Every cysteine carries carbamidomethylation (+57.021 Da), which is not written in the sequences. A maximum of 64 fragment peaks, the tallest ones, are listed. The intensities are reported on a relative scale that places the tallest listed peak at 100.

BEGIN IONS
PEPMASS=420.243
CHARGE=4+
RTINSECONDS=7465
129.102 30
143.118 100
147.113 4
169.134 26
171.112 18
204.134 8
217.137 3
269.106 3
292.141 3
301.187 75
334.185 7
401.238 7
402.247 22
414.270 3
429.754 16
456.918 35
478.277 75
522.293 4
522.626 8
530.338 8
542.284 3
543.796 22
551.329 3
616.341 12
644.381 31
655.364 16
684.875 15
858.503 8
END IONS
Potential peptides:
* IPVHMIETINKLNR (almost certain)
Formula: C74H128N22O20S | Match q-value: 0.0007 | Source protein: RNA polymerase sigma factor RpoD (rpoD, P52327) | Stretches of unproven order: P2-V3, M5-E7, T8-I9, L12-R14
Explained peaks:
| m/z | ion |
|---|---|
| 334.185 | internal PVH |
| 402.247 | y3 |
| 429.754 | y7(2+) |
| 456.918 | y11(3+) |
| 522.293 | y13(3+) |
| 530.338 | y4 |
| 616.341 | y10(2+) |
| 644.381 | y5 |
| 684.875 | y11(2+) |
| 858.503 | y7 |

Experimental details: This one is from Pseudomonas putida KT2440. Sample details: strain: PaW85 (KT2440 isogenic); material: whole cells; genotype: truA deletion; medium: M9 glucose + casamino acids; time: mid-log phase. Cleaved with trypsin. The instrument used was LTQ Orbitrap XL.